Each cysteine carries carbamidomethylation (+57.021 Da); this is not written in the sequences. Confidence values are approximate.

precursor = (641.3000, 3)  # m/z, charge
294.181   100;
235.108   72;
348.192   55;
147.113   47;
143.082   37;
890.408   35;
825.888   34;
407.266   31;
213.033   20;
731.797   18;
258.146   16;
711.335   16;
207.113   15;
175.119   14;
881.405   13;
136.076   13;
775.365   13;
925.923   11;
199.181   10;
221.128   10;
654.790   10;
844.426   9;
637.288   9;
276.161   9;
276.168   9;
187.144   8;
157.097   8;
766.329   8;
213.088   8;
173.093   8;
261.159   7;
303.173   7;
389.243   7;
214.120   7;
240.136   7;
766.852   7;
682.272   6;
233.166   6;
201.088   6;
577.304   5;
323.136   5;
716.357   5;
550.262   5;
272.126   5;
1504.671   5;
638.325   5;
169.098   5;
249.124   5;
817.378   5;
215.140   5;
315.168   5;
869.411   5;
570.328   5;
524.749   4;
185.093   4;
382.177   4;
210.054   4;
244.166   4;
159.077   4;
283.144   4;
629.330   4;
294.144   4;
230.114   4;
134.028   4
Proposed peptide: unassigned

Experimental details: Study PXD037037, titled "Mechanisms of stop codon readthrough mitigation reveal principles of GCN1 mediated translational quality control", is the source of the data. Organisms in this study: Caenorhabditis elegans and Homo sapiens. Proteolytic enzyme: trypsin. Peptides were fragmented with HCD and the spectra were recorded on Q Exactive HF.